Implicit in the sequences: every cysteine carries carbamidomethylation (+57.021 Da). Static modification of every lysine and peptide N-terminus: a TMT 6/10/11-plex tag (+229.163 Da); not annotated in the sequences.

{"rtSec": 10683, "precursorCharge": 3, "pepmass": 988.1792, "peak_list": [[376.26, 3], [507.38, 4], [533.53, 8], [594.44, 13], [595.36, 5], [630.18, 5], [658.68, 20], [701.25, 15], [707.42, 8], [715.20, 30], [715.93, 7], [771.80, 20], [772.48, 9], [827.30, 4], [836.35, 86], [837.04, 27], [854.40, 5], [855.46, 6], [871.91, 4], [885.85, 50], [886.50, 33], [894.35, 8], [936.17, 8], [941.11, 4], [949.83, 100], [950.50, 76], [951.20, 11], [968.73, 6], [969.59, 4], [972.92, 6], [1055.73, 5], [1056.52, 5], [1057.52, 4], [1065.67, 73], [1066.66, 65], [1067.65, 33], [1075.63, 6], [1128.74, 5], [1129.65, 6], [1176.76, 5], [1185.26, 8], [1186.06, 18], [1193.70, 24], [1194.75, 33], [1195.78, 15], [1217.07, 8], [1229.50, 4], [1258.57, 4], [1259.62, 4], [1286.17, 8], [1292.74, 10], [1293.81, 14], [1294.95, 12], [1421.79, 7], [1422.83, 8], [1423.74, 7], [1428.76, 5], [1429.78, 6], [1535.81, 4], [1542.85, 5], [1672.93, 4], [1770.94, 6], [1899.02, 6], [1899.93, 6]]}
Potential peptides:
1. HEASLSSDSDGLLEVQPNFLSMK [0.99]
Theoretical neutral mass: 2961.5159 Da | Matched intensity: 57% | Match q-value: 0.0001 | From protein: Focadhesin (FOCAD, Q5VW36) | Protein positions: 974-996 | Neutral mass: 2961.516 Da | Order taken from the database: H1-D8, S9-D10, N18-F19
Annotation: b16++ (949.83), b14++ (836.35), y6-H2O+ (950.50), y7+ (1065.67), b15++ (885.85), b12++ (715.20), y8+ (1193.70), b11++ (658.68), b13++ (771.80), y3+ (594.44), y9+ (1292.74), b20++ (1185.26), y7++ (533.53), y4+ (707.42), y10+ (1421.79), y6+ (968.73), b8+ (1056.52), b19++ (1128.74), b12+ (1428.76), y3+ iso1 (595.36), y2+ (507.38), b8+ iso1 (1057.52), y6+ iso1 (969.59), b10+ (1258.57), y1+ (376.26)

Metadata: The origin of the sample is Homo sapiens. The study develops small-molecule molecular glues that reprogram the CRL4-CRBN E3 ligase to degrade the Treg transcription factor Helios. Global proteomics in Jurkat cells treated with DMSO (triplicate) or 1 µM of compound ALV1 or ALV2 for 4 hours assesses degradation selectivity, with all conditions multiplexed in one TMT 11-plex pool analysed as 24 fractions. Conditions of this sample: run type: fraction series; strain: Jurkat; material: cells; health: T-cell acute lymphoblastic leukemia cell line; time: 4 hours; tmt channels: vehicle (DMSO) x3, ALV1 1 µM, ALV2 1 µM; fraction: 8. The proteins were cleaved with trypsin. Acquired on Orbitrap Fusion Lumos with CID. Fragments were measured at unit resolution, so match them within 0.5 m/z.